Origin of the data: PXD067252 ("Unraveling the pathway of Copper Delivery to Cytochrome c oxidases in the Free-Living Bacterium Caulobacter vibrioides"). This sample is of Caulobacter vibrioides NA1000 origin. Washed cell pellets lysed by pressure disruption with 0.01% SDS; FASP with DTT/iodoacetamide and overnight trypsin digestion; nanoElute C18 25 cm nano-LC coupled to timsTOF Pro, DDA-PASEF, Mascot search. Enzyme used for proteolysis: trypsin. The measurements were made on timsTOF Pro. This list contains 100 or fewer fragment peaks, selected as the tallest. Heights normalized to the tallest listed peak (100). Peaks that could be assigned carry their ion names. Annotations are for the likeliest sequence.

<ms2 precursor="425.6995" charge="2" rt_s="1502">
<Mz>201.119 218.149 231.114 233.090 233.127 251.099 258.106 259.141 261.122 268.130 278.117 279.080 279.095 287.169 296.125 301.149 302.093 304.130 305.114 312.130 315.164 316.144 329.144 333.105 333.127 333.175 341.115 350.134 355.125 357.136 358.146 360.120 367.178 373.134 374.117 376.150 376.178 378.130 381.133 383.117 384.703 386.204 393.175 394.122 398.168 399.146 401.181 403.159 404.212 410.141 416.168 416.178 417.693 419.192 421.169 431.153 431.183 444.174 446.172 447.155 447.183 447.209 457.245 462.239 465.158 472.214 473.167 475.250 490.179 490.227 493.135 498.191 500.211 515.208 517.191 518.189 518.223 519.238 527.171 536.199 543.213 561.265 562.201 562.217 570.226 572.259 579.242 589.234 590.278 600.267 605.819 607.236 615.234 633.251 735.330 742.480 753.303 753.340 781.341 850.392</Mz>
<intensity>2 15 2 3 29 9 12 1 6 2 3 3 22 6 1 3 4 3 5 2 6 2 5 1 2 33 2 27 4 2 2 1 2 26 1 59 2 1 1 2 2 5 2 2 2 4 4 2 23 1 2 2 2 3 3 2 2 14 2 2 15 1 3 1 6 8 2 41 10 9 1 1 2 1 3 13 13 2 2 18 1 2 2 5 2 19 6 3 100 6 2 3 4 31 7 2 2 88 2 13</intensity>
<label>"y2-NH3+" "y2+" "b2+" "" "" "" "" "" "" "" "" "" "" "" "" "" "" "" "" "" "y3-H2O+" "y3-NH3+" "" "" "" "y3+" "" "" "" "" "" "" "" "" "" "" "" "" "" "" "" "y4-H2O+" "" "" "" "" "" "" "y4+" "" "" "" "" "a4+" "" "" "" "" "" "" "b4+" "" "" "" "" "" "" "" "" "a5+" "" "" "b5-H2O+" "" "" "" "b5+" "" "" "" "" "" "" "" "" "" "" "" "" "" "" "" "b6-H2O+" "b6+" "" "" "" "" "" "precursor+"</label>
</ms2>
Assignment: VMSEADAK (leaning)
Neutral mass: 849.384 Da